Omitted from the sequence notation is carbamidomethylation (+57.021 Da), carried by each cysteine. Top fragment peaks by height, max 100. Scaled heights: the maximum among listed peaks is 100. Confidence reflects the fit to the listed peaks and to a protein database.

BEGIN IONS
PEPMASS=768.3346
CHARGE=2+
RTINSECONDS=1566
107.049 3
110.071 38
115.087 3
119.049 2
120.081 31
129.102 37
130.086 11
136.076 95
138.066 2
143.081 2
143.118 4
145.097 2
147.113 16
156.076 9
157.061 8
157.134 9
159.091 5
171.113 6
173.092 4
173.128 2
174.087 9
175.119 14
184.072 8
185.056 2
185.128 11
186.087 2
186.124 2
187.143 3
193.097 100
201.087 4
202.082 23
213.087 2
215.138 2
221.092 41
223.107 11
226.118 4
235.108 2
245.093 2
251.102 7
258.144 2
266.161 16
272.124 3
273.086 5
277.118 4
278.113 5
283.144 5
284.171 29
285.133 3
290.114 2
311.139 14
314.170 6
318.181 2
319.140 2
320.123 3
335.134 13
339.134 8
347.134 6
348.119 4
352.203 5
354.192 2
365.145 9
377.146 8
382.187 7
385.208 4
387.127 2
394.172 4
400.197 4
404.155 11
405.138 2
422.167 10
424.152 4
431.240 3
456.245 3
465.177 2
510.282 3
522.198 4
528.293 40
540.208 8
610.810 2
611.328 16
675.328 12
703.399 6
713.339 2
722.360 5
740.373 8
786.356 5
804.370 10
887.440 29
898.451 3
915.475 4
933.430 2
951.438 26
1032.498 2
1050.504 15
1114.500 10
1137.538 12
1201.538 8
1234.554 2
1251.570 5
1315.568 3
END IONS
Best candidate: GYNSYFEM(ox)PFHK
P(correct): 0.99
Close rivals: none found
PTMs: oxidation on M8; Chemical formula: C72H94N16O20S; Monoisotopic mass: 1534.6551 Da; Intensity explained: 78%; Bonds covered: 10 of 11; Observed mass: 1534.655 Da; Order taken from the database: G1-Y2
Fragment ions:
ion	m/z
imm H	110.071
imm F	120.081
y1-H2O	129.102
y1-NH3	130.086
imm Y	136.076
y1	147.113
NS-CO internal	174.087
NS-H2O internal	184.072
a2	193.097
NS internal	202.082
b2	221.092
SY-CO internal	223.107
M(ox)P internal	245.093
SY internal	251.102
y2-H2O	266.161
FE internal	277.118
YN internal	278.113
YF-CO internal	283.144
y2	284.171
FH internal	285.133
YF internal	311.139
b3	335.134
YNS-H2O internal	347.134
YNS internal	365.145
PFH internal	382.187
y6-NH3^2	394.172
b4-H2O	404.155
b4-NH3	405.138
b4	422.167
FEM(ox) internal	424.152
y3	431.240
y4-H2O	510.282
y4	528.293
y5-CH4SO	611.328
y5	675.328
y6-CH4SO	740.373
y6-H2O	786.356
y6	804.370
y7-CH4SO	887.440
y7-H2O	933.430
y7	951.438
y8-CH4SO	1050.504
y8	1114.500
y9-CH4SO	1137.538
y9	1201.538
y10-CH4SO	1251.570
y10	1315.568

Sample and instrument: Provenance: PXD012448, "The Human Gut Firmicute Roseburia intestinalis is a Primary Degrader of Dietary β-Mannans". The sample was taken from Roseburia intestinalis L1-82. Conditions of this sample: strain: L1-82; genome: PRJNA30005; medium: YCFA with 0.5% glucose; time: mid-exponential phase. Cleavage enzyme: trypsin. Fragmentation was carried out by HCD, with Q Exactive as the instrument.